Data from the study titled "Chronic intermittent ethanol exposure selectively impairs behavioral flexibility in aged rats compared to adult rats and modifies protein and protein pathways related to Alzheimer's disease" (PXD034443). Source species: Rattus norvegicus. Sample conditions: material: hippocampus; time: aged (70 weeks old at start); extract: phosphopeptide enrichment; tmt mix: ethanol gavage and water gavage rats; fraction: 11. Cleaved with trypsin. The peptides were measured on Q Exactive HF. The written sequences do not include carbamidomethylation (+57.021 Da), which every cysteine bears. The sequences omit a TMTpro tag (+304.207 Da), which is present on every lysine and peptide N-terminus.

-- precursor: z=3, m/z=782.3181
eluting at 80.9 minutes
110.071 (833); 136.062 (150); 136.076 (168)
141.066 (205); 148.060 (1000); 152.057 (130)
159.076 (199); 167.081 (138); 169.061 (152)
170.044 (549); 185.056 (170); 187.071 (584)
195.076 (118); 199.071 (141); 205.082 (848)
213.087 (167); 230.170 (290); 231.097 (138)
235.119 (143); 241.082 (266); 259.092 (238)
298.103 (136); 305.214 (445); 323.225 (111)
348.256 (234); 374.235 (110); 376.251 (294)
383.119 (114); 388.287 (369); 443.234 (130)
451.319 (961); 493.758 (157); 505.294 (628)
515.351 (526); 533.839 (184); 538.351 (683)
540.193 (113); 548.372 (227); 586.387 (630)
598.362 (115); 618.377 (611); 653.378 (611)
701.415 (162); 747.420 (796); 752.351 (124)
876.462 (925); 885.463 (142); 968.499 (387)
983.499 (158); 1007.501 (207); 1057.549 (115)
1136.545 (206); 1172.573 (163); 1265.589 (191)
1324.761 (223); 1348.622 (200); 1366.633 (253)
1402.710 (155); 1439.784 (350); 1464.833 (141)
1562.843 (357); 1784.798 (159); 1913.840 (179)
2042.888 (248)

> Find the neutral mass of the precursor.
Using (m/z − 1.00728) × 3, the mass is 2343.932 Da.

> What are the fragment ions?
148.06 -> y1 | 876.46 -> b5 | 205.08 -> y2 | 110.07 -> imm. H | 747.42 -> b4 | 505.29 -> b2 | 618.38 -> b3 | 187.07 -> y2-H2O | 305.21 -> cleaved tag | 376.25 -> b1 | 241.08 -> int EE-H2O | 1366.63 -> b9 | 2042.89 -> b15-H3PO4 | 259.09 -> int EE | 348.26 -> a1 | 1007.50 -> b6 | 1136.55 -> b7 | 1348.62 -> b9-H2O | 1265.59 -> b8 | 1913.84 -> b14-H3PO4 | 213.09 -> int ET-H2O | 1784.80 -> b13-H3PO4 | 235.12 -> int HP | 231.10 -> int ET | 752.35 -> b10^2+

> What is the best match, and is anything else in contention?
AELEEMEETHPS[Phospho]DEEGE (almost certain)